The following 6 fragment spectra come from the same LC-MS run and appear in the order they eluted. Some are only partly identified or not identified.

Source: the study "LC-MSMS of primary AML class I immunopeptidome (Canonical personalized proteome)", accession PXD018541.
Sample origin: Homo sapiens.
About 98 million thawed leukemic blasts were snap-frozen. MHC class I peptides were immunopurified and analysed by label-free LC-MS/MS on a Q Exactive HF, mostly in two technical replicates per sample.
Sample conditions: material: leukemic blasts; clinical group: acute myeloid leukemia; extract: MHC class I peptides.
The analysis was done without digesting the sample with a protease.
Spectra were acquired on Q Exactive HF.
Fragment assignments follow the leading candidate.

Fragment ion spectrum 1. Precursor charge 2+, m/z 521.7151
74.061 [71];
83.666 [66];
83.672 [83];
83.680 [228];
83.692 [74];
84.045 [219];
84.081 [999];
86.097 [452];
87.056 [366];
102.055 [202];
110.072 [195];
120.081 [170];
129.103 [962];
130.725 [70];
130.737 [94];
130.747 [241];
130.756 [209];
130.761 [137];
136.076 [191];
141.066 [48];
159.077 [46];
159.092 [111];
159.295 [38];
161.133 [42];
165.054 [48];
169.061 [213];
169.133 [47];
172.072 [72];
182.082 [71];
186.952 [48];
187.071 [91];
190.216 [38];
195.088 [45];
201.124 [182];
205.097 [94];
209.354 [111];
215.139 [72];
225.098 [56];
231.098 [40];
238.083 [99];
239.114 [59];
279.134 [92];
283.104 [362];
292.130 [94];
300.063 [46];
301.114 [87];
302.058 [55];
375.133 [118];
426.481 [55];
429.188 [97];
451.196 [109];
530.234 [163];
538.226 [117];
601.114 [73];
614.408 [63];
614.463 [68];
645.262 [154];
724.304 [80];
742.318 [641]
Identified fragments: 205.097 is y_1 +W, 292.130 is y_2 +S, 429.188 is y_3 +H, 530.234 is y_4 +T, 645.262 is y_5 +D, 742.318 is y_6 +P, 187.071 is b_2 +EG, 301.114 is b_3 +N, 724.304 is y_6-H2O, 169.061 is b_2-H2O, 283.104 is b_3-H2O, 102.055 is a_1, 159.077 is a_2, 451.196 is int(PDTH), 538.226 is int(PDTHS), 74.061 is T immonium, 84.045 is E-H2O immonium, 87.056 is N immonium, 110.072 is H immonium, 159.092 is W immonium
Plausible peptides:
* EGNPDTHSW (prob. 0.99)

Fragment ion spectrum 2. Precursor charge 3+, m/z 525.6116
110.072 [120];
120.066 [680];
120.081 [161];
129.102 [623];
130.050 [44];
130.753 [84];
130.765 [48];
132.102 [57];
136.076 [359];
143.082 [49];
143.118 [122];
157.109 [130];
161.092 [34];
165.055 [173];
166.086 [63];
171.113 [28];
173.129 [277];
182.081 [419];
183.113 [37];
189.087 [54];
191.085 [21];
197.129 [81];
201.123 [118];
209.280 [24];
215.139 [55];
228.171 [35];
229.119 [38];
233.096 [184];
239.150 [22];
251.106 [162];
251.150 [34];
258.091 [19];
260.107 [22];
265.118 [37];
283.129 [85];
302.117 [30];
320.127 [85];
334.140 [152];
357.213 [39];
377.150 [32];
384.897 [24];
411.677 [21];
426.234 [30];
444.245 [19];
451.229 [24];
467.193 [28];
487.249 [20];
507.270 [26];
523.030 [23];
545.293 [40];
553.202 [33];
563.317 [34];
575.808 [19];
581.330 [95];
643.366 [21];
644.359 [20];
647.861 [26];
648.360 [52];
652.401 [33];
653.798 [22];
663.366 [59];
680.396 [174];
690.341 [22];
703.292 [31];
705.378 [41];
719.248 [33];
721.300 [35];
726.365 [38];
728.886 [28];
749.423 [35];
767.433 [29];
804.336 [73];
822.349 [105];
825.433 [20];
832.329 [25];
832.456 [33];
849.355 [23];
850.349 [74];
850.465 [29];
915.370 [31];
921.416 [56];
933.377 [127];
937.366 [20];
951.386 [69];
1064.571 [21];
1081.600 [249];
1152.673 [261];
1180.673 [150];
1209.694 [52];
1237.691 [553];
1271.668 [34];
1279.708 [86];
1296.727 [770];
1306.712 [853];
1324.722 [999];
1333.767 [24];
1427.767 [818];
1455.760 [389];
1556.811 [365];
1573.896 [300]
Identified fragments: 120.066 is y_1 +T, 251.106 is y_2 +M, 1081.600 is b_10, 1180.673 is b_11 +V, 1237.691 is b_12 +G, 1324.722 is b_13 +S, 1455.760 is b_14 +M, 233.096 is y_2-H2O, 320.127 is y_3-H2O, 377.150 is y_4-H2O, 1064.571 is b_10-NH3, 1306.712 is b_13-H2O, 1152.673 is a_11, 1209.694 is a_12, 1296.727 is a_13, 1427.767 is a_14, 110.072 is H immonium, 136.076 is Y immonium
Plausible peptides:
* RHLYLRGGAGVGSMT (prob. 0.85)

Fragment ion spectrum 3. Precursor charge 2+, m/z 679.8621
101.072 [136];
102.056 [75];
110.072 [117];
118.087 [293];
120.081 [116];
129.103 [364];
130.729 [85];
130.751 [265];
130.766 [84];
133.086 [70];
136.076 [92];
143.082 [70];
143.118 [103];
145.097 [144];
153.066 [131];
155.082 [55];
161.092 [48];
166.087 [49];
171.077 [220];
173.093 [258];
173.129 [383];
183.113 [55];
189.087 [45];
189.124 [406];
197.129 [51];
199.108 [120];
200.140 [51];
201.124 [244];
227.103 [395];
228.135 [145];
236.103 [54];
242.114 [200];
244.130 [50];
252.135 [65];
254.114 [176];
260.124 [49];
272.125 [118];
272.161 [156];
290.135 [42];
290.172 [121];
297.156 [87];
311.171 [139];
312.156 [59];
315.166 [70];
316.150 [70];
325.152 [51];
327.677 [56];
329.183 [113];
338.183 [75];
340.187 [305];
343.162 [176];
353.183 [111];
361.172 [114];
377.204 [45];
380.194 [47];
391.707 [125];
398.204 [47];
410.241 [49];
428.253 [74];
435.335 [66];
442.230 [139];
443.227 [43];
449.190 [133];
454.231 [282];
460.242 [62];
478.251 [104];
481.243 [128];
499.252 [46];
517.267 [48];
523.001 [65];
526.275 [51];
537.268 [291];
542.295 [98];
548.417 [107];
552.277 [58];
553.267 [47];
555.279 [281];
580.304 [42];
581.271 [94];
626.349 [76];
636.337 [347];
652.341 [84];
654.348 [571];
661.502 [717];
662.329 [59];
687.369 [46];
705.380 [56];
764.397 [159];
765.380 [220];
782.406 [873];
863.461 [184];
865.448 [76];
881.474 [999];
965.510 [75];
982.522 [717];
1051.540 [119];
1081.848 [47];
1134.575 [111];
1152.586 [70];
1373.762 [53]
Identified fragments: 118.087 is y_1 +V, 189.124 is y_2 +A, 290.172 is y_3 +T, 377.204 is y_4 +S, 478.251 is y_5 +T, 705.380 is y_7 +QV, 227.103 is b_2 +PE, 340.187 is b_3 +I, 454.231 is b_4 +N, 555.279 is b_5 +T, 654.348 is b_6 +V, 782.406 is b_7 +Q, 881.474 is b_8 +V, 982.522 is b_9 +T, 272.161 is y_3-H2O, 460.242 is y_5-H2O, 687.369 is y_7-H2O, 537.268 is b_5-H2O, 636.337 is b_6-H2O, 764.397 is b_7-H2O, 765.380 is b_7-NH3, 863.461 is b_8-H2O, 1051.540 is b_10-H2O, 1152.586 is b_11-H2O, 199.108 is a_2, 626.349 is a_6, 145.097 is int(TA-CO), 155.082 is int(TA-H2O), 161.092 is int(TS-CO), 171.077 is int(TS-H2O), 173.093 is int(TA), 173.129 is int(TV-CO), 183.113 is int(TV-H2O), 189.087 is int(TS), 200.140 is int(IN-CO), 201.124 is int(TV), 228.135 is int(IN), 242.114 is int(STA-H2O), 260.124 is int(STA), 272.125 is int(TST-H2O), 290.135 is int(TST), 297.156 is int(NTV-H2O), 311.171 is int(INT-H2O), 315.166 is int(NTV), 329.183 is int(INT), 361.172 is int(TSTA), 428.253 is int(INTV), 443.227 is int(NTVQ), 101.072 is Q immonium, 102.056 is E immonium
Plausible peptides:
* PEINTVQVTSTAV (prob. 0.99)

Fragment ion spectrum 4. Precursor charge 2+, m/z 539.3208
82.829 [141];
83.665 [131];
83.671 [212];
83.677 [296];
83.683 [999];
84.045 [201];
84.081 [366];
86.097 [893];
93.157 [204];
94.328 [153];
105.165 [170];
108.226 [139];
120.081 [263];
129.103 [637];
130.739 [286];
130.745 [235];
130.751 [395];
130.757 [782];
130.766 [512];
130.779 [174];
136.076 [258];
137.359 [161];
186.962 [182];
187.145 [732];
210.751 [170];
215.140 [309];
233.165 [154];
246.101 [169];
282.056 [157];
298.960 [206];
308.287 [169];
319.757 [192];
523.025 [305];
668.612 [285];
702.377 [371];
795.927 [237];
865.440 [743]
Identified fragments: -
Plausible peptides: unknown

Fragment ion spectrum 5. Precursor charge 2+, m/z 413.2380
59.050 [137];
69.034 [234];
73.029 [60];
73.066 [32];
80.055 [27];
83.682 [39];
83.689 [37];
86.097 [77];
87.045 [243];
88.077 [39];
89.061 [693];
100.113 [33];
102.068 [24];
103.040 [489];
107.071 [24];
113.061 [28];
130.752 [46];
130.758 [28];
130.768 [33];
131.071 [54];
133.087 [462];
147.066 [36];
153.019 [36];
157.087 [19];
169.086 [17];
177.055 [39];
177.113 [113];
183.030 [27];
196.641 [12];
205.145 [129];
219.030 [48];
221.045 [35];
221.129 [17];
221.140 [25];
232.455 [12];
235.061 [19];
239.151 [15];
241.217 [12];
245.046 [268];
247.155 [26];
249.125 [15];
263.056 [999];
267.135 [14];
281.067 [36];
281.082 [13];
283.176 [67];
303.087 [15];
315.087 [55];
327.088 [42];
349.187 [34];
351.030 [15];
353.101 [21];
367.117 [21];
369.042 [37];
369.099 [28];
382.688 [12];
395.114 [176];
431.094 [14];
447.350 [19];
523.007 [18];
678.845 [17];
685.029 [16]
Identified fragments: -
Plausible peptides: unidentified

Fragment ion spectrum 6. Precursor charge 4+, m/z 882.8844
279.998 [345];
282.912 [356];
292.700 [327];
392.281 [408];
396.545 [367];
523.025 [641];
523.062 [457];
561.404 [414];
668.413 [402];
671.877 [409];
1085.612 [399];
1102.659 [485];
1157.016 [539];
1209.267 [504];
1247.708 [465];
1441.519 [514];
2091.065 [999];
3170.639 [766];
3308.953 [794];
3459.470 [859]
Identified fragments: -
Plausible peptides: no confident match